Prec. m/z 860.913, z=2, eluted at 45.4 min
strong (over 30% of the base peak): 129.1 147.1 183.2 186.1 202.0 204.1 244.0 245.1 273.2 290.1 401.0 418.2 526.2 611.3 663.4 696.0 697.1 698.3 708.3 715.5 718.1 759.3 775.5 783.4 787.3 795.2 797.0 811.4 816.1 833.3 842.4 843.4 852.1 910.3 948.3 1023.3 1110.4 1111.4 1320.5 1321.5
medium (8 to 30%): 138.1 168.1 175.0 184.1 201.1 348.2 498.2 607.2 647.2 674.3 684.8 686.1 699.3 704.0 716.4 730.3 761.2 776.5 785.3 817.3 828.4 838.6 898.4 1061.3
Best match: (cam)-SGAQPISLDSTC(cam)VNSK
Match confidence: medium, 70%
Neutral mass: 1719.811 Da
Marked peaks: y1-18 = 129.1, y1 = 147.1, b2 = 202.0, a3 = 245.1, b3 = 273.2, y3 = 348.2, b4 = 401.0, b5 = 498.2, y5 = 607.2, b6 = 611.3, b7 = 698.3, y6 = 708.3, y7 = 795.2, b8 = 811.4, precursor-18(2+) = 852.1, a9 = 898.4, y8 = 910.3, y9 = 1023.3, y10 = 1110.4, y10 M+1 = 1111.4, y12 = 1320.5, y12 M+1 = 1321.5

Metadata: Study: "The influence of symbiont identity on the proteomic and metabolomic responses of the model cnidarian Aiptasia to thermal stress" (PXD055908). The analysed material came from Exaiptasia diaphana. Experimental condition: material: host tissue fraction (symbionts removed). Proteins were cut into peptides with trypsin. Fragmentation by HCD; spectra measured on Orbitrap Fusion Lumos. Fragment m/z values are accurate only to about 0.5.